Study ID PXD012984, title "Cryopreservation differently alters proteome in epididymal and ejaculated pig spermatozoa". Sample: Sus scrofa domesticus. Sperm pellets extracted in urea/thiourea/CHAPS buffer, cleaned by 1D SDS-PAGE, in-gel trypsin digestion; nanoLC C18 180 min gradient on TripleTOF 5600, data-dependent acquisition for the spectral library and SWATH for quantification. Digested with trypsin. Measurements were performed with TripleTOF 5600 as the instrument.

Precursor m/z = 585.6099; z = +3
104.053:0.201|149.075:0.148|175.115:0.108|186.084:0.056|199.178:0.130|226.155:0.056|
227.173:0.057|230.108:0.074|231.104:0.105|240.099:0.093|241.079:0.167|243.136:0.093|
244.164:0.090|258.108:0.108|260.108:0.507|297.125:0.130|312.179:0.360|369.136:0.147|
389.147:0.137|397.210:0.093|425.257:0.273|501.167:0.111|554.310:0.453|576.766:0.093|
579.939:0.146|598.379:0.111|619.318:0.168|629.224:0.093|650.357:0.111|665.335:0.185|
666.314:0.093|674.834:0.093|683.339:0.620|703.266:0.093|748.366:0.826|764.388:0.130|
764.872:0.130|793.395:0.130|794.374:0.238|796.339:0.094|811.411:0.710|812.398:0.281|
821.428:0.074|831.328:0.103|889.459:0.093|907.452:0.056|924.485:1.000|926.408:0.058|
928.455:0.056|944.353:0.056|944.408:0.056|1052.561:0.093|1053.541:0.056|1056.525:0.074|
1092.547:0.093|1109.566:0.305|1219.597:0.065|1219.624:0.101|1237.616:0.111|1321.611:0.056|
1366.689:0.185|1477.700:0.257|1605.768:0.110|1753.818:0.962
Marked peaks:
| m/z | ion |
|---|---|
| 312.179 | y2 |
| 425.257 | y3 |
| 554.310 | y4 |
| 683.339 | y5 |
| 811.411 | y6 |
| 924.485 | y7 |
| 1052.561 | y8 |
| 1109.566 | y9 |
| 1237.616 | y10 |
| 619.318 | y10 2+ |
| 1366.689 | y11 |
| 748.366 | y12 2+ |
| 812.398 | y13 2+ |
| 260.108 | b2 |
| 389.147 | b3 |
| 703.266 | b6 |
| 831.328 | b7 |
| 944.408 | b8 |
| 665.335 | y5-H2O |
| 666.314 | y5-NH3 |
| 793.395 | y6-H2O |
| 794.374 | y6-NH3 |
| 907.452 | y7-NH3 |
| 1092.547 | y9-NH3 |
| 1219.624 | y10-H2O |
| 674.834 | y11-H2O 2+ |
| 1477.700 | y12-H2O |
| 1605.768 | y13-H2O |
| 501.167 | b4-NH3 |
| 629.224 | b5-NH3 |
| 926.408 | b8-H2O |
| 579.939 | precursor-NH3 3+ |
| 240.099 | int(QE-H2O) |
| 258.108 | int(QE) |
| 104.053 | M immonium |
Top hit: MQEEQGQLQEELHR
Estimated confidence: confident
Modifications: none; Formula: C71H115N23O27S; Calculated monoisotopic mass: 1753.8053 Da; Mass error: +1.4 ppm; Matched intensity: 70%; Backbone bonds with an ion: 12 of 13